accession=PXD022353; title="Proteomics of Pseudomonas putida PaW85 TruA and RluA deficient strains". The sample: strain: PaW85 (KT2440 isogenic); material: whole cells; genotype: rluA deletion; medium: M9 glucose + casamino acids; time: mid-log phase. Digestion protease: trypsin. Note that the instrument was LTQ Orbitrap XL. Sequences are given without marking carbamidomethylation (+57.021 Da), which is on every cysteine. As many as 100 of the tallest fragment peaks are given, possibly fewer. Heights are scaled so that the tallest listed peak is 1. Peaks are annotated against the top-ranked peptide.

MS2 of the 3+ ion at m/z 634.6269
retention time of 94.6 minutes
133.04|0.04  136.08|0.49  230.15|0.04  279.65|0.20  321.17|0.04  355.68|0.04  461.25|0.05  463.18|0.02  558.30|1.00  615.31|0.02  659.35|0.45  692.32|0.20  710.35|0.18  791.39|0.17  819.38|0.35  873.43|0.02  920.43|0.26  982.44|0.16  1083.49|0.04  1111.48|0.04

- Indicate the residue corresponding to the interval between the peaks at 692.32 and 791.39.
  A gap of 99.07 fits valine (V), residue mass 99.07.

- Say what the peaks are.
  [(133.04, "immonium C(cam)"), (136.08, "immonium Y"), (230.15, "b2"), (279.65, "y5++"), (321.17, "y6-H2O++"), (461.25, "y4"), (463.18, "int. FDEA"), (558.30, "y5"), (659.35, "y6"), (692.32, "b6"), (791.39, "b7"), (819.38, "y7"), (920.43, "b8"), (982.44, "y8"), (1083.49, "b9"), (1111.48, "y9")]

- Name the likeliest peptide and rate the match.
  TKFDEAVEYCTPNTAR
Certainty: 0.99